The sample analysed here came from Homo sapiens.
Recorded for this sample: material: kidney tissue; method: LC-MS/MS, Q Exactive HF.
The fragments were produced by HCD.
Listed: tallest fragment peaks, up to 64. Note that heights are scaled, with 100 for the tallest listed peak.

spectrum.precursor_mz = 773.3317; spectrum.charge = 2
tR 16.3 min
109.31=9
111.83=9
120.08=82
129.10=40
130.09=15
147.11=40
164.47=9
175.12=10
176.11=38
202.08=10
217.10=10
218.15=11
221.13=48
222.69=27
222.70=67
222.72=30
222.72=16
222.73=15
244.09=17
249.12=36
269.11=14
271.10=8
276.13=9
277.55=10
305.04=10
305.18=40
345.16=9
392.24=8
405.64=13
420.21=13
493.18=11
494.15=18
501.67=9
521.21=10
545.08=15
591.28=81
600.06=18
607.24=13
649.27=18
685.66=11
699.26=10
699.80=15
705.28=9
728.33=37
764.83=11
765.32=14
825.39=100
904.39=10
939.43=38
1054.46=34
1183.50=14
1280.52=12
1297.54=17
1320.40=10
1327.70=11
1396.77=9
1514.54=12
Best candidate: FTNEDNPHGNDSAK, almost certain, 99%
Calculated mass: 1544.6492 Da; Precursor error: -0.2 ppm; Matched intensity: 62%; Species: Homo sapiens; Residues whose order the peaks leave open: G9-N10
Ion assignments: 120.08 -> imm. F, 129.10 -> y1-H2O, 130.09 -> y1-NH3, 147.11 -> y1, 218.15 -> y2, 221.13 -> a2, 244.09 -> int NE, 249.12 -> b2, 305.18 -> y3, 345.16 -> b3-H2O, 420.21 -> y4, 521.21 -> int PHGND, 591.28 -> y6, 607.24 -> b5, 649.27 -> y12++, 699.80 -> y13++, 728.33 -> y7, 764.83 -> p-NH3++, 765.32 -> p-NH3++ iso1, 825.39 -> y8, 939.43 -> y9, 1054.46 -> y10, 1183.50 -> y11, 1280.52 -> y12-NH3, 1297.54 -> y12